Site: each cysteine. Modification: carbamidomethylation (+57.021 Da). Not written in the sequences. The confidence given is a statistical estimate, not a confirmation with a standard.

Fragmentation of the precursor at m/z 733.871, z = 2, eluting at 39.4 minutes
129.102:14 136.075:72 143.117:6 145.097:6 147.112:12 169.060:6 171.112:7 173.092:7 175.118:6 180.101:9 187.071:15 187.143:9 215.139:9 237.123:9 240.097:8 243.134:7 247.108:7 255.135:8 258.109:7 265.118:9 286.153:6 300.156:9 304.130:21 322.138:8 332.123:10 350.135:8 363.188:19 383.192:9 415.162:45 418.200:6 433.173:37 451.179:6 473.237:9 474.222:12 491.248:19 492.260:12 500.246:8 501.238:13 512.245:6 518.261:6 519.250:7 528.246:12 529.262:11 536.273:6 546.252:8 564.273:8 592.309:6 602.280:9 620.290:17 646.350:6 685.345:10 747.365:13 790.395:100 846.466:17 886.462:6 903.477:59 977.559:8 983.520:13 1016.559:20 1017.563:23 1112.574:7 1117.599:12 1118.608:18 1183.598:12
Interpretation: EGYTLIGLEQTDK [confident, 99%]
Modifications: none; Theoretical neutral mass: 1465.7300 Da; Share of listed intensity explained: 66%; Bond coverage: 9 of 12; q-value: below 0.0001; Measured neutral mass: 1465.727 Da
Ion assignments: y(1)-H2O at 129.102; Imm-Y at 136.075; internal IG-CO at 143.117; y(1) at 147.112; b(2)-H2O at 169.060; internal IG at 171.112; b(2) at 187.071; internal TL-CO at 187.143; internal TL at 215.139; internal YT-CO at 237.123; internal EQ-H2O at 240.097; internal LE at 243.134; internal YT-H2O at 247.108; internal EQ at 258.109; internal YT at 265.118; internal GLE at 300.156; a(3) at 322.138; b(3)-H2O at 332.123; b(3) at 350.135; y(3) at 363.188; b(4)-H2O at 433.173; b(4) at 451.179; y(4)-H2O at 473.237; y(4)-NH3 at 474.222; y(4) at 491.248; a(5) at 536.273; b(5)-H2O at 546.252; b(5) at 564.273; y(5)-H2O at 602.280; y(5) at 620.290; y(7) at 790.395; y(8)-NH3 at 886.462; y(8) at 903.477; y(9) at 1016.559; y(9) M+1 at 1017.563; y(10) at 1117.599

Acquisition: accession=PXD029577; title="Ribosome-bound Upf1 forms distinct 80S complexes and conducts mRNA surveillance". Sample: Saccharomyces cerevisiae. RNase I-digested lysates; anti-FLAG immunopurification of ribosomes; sucrose cushion pelleting; short SDS-PAGE, in-gel trypsin digestion; nanoLC C18 reversed-phase, 60 min gradient; data-dependent HCD MS/MS on Orbitrap Fusion Lumos or Q Exactive. Sample conditions: method: Orbitrap Fusion Lumos, C-terminal FLAG tag dataset. Enzyme: trypsin.